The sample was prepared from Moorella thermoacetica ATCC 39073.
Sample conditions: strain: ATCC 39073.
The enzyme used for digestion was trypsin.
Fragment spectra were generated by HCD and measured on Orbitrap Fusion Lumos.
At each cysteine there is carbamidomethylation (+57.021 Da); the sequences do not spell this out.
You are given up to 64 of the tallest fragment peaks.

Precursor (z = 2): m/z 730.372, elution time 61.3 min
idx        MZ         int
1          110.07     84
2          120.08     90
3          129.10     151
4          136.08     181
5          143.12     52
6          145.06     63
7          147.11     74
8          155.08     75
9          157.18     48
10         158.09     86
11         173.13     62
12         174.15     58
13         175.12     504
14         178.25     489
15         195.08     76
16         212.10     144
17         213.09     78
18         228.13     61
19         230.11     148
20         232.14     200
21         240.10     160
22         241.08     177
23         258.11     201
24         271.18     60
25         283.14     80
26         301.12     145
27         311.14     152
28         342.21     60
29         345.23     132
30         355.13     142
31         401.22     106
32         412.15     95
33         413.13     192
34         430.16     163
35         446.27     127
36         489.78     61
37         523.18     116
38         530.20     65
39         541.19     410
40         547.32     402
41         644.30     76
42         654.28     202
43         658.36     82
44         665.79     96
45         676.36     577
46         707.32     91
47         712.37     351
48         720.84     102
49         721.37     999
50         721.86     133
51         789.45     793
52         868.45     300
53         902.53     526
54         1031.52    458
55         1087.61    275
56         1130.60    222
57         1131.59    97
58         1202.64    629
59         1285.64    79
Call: QEDGQLLETTIGR
Match confidence: tentative, 50%
Runners-up: QEDGQILETTIGR (tentative, 50%)
Precursor neutral mass: 1458.729 Da
What each peak is, assuming the first: y1-NH3 = 158.09, y1 = 175.12, a2 = 230.11, y2 = 232.14, b2-H2O = 240.10, b2-NH3 = 241.08, b2 = 258.11, DGQ internal = 301.12, y3 = 345.23, b3-H2O = 355.13, b4-H2O = 412.15, b4-NH3 = 413.13, b4 = 430.16, y4 = 446.27, b5-NH3 = 541.19, y5 = 547.32, b6-NH3 = 654.28, y6-H2O = 658.36, y6 = 676.36, precursor-H2O++ = 721.37, precursor-NH3++ = 721.86, y7 = 789.45, y8 = 902.53, y10 = 1087.61, y11 = 1202.64, b12 = 1285.64